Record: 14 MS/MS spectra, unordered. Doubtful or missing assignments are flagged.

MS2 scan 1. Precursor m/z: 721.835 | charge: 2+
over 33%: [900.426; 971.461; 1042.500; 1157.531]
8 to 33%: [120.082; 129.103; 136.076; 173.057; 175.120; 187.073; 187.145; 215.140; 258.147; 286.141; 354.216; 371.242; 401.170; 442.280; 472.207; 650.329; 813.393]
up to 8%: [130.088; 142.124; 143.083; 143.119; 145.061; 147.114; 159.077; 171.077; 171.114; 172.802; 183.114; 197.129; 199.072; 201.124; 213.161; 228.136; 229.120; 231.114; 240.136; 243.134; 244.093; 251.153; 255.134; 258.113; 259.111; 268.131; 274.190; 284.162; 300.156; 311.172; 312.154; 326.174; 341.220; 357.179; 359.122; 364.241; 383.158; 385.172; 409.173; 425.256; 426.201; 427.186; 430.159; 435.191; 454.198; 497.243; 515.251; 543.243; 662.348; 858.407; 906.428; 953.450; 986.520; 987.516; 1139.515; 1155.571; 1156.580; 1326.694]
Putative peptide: no peptide assigned

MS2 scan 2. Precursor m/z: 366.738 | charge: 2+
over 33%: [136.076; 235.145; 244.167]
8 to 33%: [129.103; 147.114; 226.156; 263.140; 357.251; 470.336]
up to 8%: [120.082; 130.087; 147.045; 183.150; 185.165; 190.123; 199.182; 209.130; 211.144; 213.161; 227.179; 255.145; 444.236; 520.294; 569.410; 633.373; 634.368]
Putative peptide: unidentified

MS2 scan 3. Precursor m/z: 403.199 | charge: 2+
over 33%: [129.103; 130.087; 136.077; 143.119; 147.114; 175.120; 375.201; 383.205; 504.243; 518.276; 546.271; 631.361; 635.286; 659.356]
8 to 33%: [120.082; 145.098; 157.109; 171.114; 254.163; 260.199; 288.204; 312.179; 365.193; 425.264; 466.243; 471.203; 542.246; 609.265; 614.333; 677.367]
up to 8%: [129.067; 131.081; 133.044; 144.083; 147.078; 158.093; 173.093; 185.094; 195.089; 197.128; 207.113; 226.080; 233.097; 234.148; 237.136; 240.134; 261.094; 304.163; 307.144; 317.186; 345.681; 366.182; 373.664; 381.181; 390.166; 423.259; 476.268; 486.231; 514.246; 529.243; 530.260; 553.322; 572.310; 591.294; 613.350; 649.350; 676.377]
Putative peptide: GIMEAER - probable
Chemical formula: C32H56N10O12S
Fragment ions: 143.119 a2, 157.109 y1-H2O, 158.093 y1-NH3, 171.114 b2, 175.120 y1, 304.163 y2, 375.201 y3, 486.231 y4-H2O, 504.243 y4, 635.286 y5

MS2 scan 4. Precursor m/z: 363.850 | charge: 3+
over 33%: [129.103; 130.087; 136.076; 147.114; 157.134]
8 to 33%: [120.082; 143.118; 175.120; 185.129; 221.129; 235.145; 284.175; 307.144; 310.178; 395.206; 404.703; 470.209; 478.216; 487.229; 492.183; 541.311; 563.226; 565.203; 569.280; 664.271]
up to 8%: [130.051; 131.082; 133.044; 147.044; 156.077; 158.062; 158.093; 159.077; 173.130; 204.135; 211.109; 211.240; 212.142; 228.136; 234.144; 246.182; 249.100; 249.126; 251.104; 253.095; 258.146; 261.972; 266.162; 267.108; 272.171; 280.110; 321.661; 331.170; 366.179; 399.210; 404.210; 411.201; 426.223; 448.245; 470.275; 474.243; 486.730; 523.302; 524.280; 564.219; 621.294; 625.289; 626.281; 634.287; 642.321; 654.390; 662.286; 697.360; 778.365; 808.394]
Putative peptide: no confident match

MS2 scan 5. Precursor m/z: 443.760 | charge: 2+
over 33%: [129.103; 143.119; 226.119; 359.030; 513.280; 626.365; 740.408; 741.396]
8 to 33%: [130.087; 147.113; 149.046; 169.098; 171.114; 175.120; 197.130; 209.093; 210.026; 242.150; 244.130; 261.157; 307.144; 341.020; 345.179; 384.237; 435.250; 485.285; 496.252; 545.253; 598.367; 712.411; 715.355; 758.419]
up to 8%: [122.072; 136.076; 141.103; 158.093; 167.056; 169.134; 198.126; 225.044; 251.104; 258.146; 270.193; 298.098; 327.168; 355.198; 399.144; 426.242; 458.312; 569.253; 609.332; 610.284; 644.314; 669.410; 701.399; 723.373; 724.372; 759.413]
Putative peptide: RINELNK - probable
Chemical formula: C37H67N13O12
Fragment ions: 129.103 y1-H2O, 130.087 y1-NH3, 147.113 y1, 244.130 y2-NH3, 261.157 y2, 270.193 b2, 384.237 b3, 435.250 precursor-NH3²⁺, 485.285 a4, 496.252 b4-NH3, 513.280 b4, 598.367 a5, 609.332 b5-NH3, 626.365 b5, 712.411 a6, 740.408 b6

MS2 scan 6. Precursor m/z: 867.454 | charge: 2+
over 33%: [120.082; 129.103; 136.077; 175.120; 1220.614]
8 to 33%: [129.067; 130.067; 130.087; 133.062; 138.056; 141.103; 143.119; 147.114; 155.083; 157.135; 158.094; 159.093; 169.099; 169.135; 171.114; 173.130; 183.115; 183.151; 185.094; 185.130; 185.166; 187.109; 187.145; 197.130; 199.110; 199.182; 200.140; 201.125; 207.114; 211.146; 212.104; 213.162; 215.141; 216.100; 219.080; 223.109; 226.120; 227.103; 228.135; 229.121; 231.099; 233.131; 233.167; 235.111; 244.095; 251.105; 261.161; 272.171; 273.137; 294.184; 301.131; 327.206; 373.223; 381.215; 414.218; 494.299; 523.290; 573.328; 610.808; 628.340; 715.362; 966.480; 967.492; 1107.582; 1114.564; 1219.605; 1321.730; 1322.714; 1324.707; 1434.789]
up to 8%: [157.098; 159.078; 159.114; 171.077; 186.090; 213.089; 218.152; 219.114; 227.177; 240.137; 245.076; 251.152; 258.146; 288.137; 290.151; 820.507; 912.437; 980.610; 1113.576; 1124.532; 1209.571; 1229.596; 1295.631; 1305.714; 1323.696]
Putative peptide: none found

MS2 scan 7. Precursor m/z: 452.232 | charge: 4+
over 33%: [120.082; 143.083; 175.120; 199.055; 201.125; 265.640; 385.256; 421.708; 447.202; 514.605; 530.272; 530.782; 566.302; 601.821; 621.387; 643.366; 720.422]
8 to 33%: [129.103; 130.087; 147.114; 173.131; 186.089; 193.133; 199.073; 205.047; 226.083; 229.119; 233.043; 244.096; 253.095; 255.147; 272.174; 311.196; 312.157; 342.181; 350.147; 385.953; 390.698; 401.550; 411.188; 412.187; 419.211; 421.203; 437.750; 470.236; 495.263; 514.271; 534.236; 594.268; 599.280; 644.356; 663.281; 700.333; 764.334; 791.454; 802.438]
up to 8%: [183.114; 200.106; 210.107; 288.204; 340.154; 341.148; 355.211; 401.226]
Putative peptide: not identified

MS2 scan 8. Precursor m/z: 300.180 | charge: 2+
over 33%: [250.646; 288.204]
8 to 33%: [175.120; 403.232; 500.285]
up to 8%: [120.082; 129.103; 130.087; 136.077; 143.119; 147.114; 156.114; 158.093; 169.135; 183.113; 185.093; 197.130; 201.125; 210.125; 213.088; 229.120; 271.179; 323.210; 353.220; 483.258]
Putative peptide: not identified

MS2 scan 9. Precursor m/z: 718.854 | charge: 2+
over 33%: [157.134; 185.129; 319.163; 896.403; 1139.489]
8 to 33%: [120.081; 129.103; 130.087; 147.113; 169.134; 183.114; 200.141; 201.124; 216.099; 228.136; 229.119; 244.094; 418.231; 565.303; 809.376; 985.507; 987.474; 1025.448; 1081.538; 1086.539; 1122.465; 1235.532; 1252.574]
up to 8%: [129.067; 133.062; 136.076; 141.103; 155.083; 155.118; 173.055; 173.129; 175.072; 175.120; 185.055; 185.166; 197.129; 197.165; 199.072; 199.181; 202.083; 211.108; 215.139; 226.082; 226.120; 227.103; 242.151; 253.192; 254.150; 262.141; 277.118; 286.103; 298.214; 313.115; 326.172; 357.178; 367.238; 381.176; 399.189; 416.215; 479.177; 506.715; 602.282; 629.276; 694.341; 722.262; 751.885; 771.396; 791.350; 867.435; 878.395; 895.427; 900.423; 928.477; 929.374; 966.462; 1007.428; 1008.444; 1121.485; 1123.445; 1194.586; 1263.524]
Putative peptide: no reliable match

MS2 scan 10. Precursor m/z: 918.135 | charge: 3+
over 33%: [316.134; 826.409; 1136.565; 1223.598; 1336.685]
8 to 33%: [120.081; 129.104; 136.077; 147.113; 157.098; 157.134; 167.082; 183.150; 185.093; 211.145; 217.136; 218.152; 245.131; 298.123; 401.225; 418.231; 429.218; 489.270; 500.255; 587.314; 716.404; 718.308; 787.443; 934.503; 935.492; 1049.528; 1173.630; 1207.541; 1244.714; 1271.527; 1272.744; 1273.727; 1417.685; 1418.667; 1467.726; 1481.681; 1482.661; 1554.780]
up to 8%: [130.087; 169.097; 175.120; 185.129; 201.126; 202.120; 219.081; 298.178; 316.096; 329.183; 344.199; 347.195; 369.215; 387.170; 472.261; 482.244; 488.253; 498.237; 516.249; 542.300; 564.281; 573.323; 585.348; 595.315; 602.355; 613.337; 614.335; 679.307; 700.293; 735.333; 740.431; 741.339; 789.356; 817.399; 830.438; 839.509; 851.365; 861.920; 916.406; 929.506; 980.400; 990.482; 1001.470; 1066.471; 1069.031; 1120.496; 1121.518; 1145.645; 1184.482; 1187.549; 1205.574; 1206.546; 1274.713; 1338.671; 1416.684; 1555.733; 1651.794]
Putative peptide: not identified

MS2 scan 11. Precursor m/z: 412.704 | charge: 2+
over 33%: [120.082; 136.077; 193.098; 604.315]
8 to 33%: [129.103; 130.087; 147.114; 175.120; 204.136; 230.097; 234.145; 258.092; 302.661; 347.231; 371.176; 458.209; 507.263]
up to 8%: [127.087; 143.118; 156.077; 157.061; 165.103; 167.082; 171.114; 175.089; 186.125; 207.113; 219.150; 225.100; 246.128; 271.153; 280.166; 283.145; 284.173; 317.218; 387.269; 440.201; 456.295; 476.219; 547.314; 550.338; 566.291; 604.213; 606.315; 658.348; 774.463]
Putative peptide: GYPC(+57.02)LSK - probable
Chemical formula: C36H57N9O11S
Fragment ions: 129.103 y1-H2O, 130.087 y1-NH3, 136.077 Y immonium, 147.114 y1, 193.098 a2, 230.097 int PC(+57.02)-CO, 234.145 y2, 258.092 int PC(+57.02), 302.661 y5²⁺, 347.231 y3, 371.176 int PC(+57.02)L, 458.209 int PC(+57.02)LS, 507.263 y4, 604.315 y5

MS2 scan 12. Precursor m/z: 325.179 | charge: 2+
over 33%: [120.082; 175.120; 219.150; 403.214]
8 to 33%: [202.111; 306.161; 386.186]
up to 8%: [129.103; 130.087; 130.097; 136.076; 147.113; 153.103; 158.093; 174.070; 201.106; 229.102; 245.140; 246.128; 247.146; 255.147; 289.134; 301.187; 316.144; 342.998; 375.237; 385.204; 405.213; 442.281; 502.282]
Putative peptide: none found

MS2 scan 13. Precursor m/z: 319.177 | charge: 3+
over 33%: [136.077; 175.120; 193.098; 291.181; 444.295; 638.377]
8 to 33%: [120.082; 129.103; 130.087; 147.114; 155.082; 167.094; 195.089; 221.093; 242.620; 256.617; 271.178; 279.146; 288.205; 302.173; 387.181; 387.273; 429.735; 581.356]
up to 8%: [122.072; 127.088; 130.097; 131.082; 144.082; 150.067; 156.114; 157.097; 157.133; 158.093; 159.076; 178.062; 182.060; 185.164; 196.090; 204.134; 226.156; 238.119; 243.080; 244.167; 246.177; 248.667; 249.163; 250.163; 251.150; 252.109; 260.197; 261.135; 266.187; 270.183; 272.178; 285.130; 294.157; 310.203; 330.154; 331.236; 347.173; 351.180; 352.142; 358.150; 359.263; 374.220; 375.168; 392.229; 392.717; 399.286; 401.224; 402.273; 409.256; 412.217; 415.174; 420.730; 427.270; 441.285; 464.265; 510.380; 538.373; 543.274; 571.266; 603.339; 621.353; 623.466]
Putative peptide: GHSTWVLR - unlikely
Fragment ions: 158.093 y1-NH3, 167.094 a2, 175.120 y1, 195.089 b2, 196.090 b2 M+1, 271.178 y2-NH3, 285.130 b5²⁺, 288.205 y2, 387.273 y3

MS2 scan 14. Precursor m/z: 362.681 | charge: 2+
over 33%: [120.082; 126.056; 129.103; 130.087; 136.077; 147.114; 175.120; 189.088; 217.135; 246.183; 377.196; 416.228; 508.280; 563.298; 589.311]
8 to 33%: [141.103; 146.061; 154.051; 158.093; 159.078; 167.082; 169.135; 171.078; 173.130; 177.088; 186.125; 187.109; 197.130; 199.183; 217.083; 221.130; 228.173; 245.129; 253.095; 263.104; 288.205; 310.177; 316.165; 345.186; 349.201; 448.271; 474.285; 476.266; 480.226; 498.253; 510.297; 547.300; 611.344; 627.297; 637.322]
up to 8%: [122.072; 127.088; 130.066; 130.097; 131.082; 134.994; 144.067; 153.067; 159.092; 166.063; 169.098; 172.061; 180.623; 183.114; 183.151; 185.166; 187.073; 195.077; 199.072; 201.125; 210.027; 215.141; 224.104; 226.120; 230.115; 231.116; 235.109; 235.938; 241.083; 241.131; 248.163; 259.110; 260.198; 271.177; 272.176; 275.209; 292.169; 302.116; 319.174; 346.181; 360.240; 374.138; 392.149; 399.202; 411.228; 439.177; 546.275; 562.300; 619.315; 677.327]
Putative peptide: no reliable match

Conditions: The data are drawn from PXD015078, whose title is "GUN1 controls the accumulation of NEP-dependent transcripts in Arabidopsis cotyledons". Species: Arabidopsis thaliana. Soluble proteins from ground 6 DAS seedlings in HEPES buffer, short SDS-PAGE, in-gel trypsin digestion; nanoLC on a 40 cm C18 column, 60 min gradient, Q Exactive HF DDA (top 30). The proteins were cleaved with trypsin.